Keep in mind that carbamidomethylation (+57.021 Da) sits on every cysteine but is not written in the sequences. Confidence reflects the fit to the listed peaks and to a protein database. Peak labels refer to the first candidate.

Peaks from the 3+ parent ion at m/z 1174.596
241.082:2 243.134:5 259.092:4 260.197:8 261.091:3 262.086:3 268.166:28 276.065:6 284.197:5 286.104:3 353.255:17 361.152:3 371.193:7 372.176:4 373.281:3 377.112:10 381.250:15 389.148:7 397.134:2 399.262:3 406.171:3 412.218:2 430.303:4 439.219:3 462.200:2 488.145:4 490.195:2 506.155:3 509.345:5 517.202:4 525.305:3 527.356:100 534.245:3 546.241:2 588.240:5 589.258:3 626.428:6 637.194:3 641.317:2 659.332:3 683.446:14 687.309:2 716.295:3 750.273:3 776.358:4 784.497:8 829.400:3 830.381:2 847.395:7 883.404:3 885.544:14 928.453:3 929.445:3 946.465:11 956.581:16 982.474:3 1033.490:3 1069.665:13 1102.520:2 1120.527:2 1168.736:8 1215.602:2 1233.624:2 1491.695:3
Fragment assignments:
y2 260.197
y3 373.281
y4 430.303
y5 527.356
y6 626.428
y7 683.446
y8 784.497
y9 885.544
y10 956.581
y11 1069.665
y12 1168.736
b2 243.134
b3 371.193
b7 776.358
b8 847.395
b9 946.465
b10 1033.490
b11 1120.527
b14 1491.695
b9-H2O 928.453
b9-NH3 929.445
b11-H2O 1102.520
b12-H2O 1215.602
int(EE-H2O) 241.082
int(EE) 259.092
int(ME) 261.091
int(TC) 262.086
int(PGL) 268.166
int(CD) 276.065
int(VIA) 284.197
int(IEE) 372.176
int(TCD) 377.112
int(PGLI) 381.250
int(CDI) 389.148
int(QYGG) 406.171
int(TCDI) 490.195
int(ETCD) 506.155
Suggested sequence: LEQYGGQAVSSIEELMETCDIVIATTGVPGLIK
Est. probability: 99%
Formula: C153H253N37O53S2 | Matched intensity: 78% | Cleavages seen: 19 of 32 | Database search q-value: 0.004 | Species: Bacillus subtilis

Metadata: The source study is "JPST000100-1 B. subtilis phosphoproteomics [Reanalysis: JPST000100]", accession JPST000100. Sample origin: Bacillus subtilis. Sample details: extract: phosphopeptide enrichment. Proteins were cut into peptides with trypsin. Instrument of acquisition: TripleTOF 5600.